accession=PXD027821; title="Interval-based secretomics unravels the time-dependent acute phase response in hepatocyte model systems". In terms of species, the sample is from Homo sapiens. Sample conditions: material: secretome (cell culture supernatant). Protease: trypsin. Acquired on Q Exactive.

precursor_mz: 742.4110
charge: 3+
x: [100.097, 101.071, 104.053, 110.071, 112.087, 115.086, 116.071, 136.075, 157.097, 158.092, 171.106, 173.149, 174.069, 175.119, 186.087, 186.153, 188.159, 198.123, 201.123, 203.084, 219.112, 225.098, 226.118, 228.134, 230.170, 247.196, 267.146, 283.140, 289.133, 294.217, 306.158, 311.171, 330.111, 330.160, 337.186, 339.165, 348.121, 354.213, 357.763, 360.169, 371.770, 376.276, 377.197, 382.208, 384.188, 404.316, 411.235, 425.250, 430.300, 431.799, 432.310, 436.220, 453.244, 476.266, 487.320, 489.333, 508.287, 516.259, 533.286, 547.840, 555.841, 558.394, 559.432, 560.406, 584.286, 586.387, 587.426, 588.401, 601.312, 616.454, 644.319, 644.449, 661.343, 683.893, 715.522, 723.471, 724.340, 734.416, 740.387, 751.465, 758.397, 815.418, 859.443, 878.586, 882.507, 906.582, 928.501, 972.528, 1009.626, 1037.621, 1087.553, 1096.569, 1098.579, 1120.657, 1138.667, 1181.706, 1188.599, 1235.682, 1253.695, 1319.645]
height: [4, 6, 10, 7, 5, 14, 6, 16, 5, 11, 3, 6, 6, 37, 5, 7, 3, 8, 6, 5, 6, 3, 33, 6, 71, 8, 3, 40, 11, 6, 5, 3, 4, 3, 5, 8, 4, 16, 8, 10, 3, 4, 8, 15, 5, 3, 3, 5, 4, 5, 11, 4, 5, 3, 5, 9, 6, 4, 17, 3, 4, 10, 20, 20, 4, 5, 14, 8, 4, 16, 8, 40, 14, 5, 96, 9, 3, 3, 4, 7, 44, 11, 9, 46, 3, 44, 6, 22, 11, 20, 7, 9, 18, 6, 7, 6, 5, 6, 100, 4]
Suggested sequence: [+229.1629]-K[+229.1629]GVYMTDITPQGVAMR (0.99)
Modified residues: a TMT 6/10/11-plex tag on the N-terminus and a TMT 6/10/11-plex tag on K1 | Molecular formula: C92[13C]8H167N23[15N]2O27S2 | Intensity explained: 74% | Neutral mass: 2224.211 Da
Ions assigned: {"imm Q": 101.071, "imm M": 104.053, "imm R-NH3": 112.087, "imm Y": 136.075, "int(GV)": 157.097, "y1-NH3": 158.092, "y1": 175.119, "int(QG)": 186.087, "int(PQ-CO)": 198.123, "int(AM)": 203.084, "int(PQ)": 226.118, "int(GVA)": 228.134, "cleaved tag": 230.170, "y5++": 267.146, "int(PQG)": 283.140, "y2-NH3": 289.133, "b1++": 294.217, "y2": 306.158, "int(MTD-H2O)": 330.111, "int(MTD)": 348.121, "y3-NH3": 360.169, "y3": 377.197, "int(PQGV)": 382.208, "int(TPQG)": 384.188, "int(PQGVA)": 453.244, "y4": 476.266, "y5-NH3": 516.259, "y5": 533.286, "a1": 559.432, "int(PQGVAM)": 584.286, "b1": 587.426, "a2": 616.454, "y6-NH3": 644.319, "b2": 644.449, "y6": 661.343, "b8++": 683.893, "a3": 715.522, "b9++": 734.416, "y7": 758.397, "y8": 859.443, "a4": 878.586, "b4": 906.582, "y9": 972.528, "a5": 1009.626, "b5": 1037.621, "y10": 1087.553, "b6-H2O": 1120.657, "b6": 1138.667, "y11": 1188.599, "b7-H2O": 1235.682, "b7": 1253.695, "y12": 1319.645}